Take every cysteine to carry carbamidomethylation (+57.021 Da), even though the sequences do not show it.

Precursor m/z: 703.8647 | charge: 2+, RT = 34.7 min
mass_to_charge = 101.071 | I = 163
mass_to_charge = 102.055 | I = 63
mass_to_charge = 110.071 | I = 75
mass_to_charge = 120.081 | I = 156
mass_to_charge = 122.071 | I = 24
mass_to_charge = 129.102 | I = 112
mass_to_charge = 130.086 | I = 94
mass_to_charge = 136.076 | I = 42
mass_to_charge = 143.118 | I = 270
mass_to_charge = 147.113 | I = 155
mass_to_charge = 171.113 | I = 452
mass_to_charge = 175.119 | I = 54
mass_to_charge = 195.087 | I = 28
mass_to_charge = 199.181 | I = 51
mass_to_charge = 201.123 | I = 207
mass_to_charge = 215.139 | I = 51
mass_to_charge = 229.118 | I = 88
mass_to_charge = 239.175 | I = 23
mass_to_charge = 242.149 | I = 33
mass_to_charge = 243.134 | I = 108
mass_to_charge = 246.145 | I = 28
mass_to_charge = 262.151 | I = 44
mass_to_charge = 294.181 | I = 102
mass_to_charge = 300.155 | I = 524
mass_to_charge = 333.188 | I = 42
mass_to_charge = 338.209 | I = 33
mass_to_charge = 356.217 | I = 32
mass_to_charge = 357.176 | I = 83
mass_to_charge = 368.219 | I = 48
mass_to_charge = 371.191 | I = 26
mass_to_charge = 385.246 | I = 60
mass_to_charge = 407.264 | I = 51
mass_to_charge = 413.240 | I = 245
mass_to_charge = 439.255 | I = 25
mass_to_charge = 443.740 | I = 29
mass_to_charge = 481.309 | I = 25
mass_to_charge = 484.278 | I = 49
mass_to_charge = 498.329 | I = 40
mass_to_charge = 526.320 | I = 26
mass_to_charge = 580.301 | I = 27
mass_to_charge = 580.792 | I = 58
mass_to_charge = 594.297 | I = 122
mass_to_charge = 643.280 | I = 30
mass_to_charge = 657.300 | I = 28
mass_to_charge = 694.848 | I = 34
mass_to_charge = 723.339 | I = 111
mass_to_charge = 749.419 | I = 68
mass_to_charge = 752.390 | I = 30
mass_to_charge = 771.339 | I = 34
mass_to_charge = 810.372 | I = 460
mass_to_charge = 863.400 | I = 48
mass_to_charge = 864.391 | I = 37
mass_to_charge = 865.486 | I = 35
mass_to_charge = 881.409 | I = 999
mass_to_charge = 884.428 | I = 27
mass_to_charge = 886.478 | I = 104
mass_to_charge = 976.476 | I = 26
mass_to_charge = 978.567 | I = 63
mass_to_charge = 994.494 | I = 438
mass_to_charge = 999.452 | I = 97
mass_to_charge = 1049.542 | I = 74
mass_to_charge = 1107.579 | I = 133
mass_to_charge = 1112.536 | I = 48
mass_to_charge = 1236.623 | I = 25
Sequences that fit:
#1 GLELIASENFASR	99%
Modified residues: none | Molecular formula: C61H99N17O21 | Calculated monoisotopic mass: 1405.7201 Da | Intensity explained: 67% | Protein: Serine hydroxymethyltransferase, cytosolic (SHMT1, P34896) | Residues: 47-59 | Taxon: Homo sapiens | Precursor neutral mass: 1405.715 Da | Residues whose order the peaks leave open: G1-L2, N9-F10
Peaks accounted for: imm(E) at 102.055, imm(F) at 120.081, a2 at 143.118, b2 at 171.113, y1 at 175.119, int(LE-CO) at 215.139, int(LE) at 243.134, y2 at 262.151, b3 at 300.155, y3 at 333.188, int(LEL-H2O) at 338.209, int(LEL) at 356.217, a4 at 385.246, b4 at 413.240, a5 at 498.329, b5 at 526.320, y5 at 594.297, y6 at 723.339, y7 at 810.372, y8-H2O at 863.400, y8-NH3 at 864.391, y8 at 881.409, y9-H2O at 976.476, y9 at 994.494, y10 at 1107.579, y11 at 1236.623

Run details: Origin (species): Homo sapiens. The sample: run type: fraction series; strain: Hep3B; material: cells; health: hepatocellular carcinoma; method: Q Exactive, data-dependent LC-MS/MS; fraction: fraction 8. Tandem mass spectra were obtained by HCD.